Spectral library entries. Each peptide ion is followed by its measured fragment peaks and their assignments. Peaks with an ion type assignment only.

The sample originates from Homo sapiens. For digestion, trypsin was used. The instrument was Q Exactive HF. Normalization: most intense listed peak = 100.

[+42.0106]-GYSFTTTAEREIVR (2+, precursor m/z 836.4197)
mz:120.080 ab:6 = imm F
mz:175.119 ab:85 = y1
mz:235.107 ab:47 = a2
mz:263.102 ab:14 = b2
mz:332.124 ab:30 = b3-H2O
mz:350.135 ab:13 = b3
mz:387.272 ab:10 = y3
mz:672.413 ab:7 = y5
mz:786.905 ab:39 = y13²⁺
mz:827.414 ab:100 = precursor-H2O²⁺
mz:855.466 ab:28 = y7-NH3
mz:956.517 ab:9 = y8-NH3
mz:1057.561 ab:16 = y9-NH3
mz:1158.604 ab:25 = y10-NH3
mz:1398.654 ab:8 = b12
mz:1497.718 ab:13 = b13
Probability correct: 85%